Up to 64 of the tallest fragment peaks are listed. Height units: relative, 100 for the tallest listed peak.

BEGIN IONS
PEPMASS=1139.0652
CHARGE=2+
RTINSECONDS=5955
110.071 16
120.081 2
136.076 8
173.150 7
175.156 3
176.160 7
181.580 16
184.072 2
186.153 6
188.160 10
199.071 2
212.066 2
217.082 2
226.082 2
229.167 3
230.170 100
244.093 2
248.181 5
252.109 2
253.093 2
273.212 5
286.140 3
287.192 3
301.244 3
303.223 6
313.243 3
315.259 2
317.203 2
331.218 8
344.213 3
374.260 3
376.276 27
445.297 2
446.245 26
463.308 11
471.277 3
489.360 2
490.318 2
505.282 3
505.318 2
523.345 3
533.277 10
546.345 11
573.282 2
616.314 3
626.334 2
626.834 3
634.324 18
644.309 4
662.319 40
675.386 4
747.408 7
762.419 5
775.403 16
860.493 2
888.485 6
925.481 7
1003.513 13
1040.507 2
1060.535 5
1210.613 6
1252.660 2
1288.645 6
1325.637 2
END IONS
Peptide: (tmt)-TDSEILDGLDYSEM(ox)SK(tmt)
Match probability: 99%
Modified residues: a TMT 6/10/11-plex tag on the N-terminus, oxidation on M14 and a TMT 6/10/11-plex tag on K16
Theoretical neutral mass: 2276.1136 Da
Precursor error: +1.0 ppm
Intensity explained: 72%
Backbone bonds with an ion: 11 of 15
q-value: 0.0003
Protein match: cAMP-dependent protein kinase regulatory subunit (PF3D7_1223100, Q7KQK0)
Protein's organism: Plasmodium falciparum
Order not fixed by the main ion series: L9-D10, Y11-M14
Fragment ions:
136.076 → Y immonium
230.170 → tag ion
286.140 → LDG internal
303.223 → a1
331.218 → b1
376.276 → y1
445.297 → y2-H2O
446.245 → b2
463.308 → y2
505.282 → a3
533.277 → b3
546.345 → y3-CH4SO
634.324 → a4
644.309 → b4-H2O
662.319 → b4
675.386 → y4-CH4SO
747.408 → a5
762.419 → y5-CH4SO
775.403 → b5
860.493 → a6
888.485 → b6
925.481 → y6-CH4SO
1003.513 → b7
1040.507 → y7-CH4SO
1060.535 → b8
1210.613 → y9-CH4SO
1288.645 → b10
1325.637 → y10-CH4SO

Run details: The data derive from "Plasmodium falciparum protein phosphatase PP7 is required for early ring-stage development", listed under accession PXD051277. Taxon: Plasmodium falciparum 3D7. Sample details: strain: 3D7 DiCre PP7-HA:loxP; material: schizonts (saponin-lysed parasite pellet); medium: RPMI 1640 with Albumax II in human erythrocytes; extract: SMOAC phosphopeptide enrichment, basic reversed-phase fractionation; tmt channels: vehicle (DMSO) vs rapamycin-induced PP7 disruption, 5 each; fraction: fraction 4. Proteolytic enzyme: trypsin. The peptide ions were fragmented by HCD; the mass spectrometer was Orbitrap Eclipse.